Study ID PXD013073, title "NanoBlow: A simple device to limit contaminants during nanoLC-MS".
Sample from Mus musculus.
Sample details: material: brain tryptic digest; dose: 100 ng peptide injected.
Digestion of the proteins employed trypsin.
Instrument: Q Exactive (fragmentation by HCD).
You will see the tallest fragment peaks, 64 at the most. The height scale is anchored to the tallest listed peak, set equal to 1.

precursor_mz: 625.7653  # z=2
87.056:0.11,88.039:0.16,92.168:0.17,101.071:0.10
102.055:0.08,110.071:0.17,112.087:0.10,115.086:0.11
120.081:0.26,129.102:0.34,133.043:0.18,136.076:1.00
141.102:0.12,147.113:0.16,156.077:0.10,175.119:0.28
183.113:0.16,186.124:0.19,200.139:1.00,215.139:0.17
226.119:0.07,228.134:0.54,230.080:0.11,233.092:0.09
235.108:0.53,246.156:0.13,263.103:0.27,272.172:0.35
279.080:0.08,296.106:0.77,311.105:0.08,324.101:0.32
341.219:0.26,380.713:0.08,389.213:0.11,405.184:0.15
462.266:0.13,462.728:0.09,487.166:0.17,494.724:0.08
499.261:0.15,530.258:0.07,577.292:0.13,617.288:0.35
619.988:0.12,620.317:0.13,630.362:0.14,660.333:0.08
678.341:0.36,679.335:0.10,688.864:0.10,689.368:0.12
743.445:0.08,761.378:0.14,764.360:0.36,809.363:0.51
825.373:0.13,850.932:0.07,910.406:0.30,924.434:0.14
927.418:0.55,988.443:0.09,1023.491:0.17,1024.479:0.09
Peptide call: C(+57.02)YYFSEEPR (0.99)
Modified residues: carbamidomethylation on C1 | Error: +6.9 ppm | Matched intensity: 37% | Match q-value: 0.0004 | Protein: C-type lectin domain family 2 member L (Clec2l, P0C7M9) | Organism: Mus musculus | Precursor neutral mass: 1249.516 Da | Residues the ladder does not order: C1-Y2
Fragment matches: 136.076 imm(Y), 296.106 a2, 927.418 y7, 764.360 y6, 272.172 y2, 617.288 y5, 324.101 b2, 910.406 y7-NH3, 175.119 y1, 120.081 imm(F), 133.043 a1, 487.166 b3, 112.087 imm(R-NH3), 102.055 imm(E), 530.258 y4